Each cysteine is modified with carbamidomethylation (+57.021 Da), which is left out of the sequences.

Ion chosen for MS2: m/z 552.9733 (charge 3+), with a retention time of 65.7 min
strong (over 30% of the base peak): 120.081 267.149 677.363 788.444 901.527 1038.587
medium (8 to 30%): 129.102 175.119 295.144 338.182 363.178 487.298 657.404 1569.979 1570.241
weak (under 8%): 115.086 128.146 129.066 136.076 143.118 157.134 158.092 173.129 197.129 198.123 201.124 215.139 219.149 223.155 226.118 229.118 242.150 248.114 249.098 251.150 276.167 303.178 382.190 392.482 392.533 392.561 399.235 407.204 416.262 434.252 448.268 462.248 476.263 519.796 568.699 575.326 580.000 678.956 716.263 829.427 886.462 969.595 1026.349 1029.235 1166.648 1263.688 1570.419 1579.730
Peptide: FFVPQHLMGLAIGAR (secure)
Monoisotopic mass: 1655.8970 Da; Intensity explained: 71%; Bonds covered: 11 of 14; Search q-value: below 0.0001
Peaks accounted for: 120.081 (immonium F) | 129.066 (internal GA) | 158.092 (y1-NH3) | 175.119 (y1) | 197.129 (internal VP) | 198.123 (internal PQ-CO) | 223.155 (internal HL-CO) | 226.118 (internal PQ) | 242.150 (internal GLA) | 251.150 (internal HL) | 267.149 (a2) | 295.144 (b2) | 303.178 (y3) | 363.178 (internal PQH) | 382.190 (internal HLM) | 399.235 (y4-NH3) | 416.262 (y4) | 462.248 (internal VPQH) | 476.263 (internal PQHL) | 487.298 (y5) | 519.796 (y10^2+) | 657.404 (y7) | 788.444 (y8) | 901.527 (y9) | 1038.587 (y10) | 1166.648 (y11) | 1263.688 (y12)

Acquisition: Sample source (organism): Schistosoma mansoni. Recorded for this sample: material: esophageal fragment; time: adult, 45 days after mouse infection. The proteins had been digested by trypsin.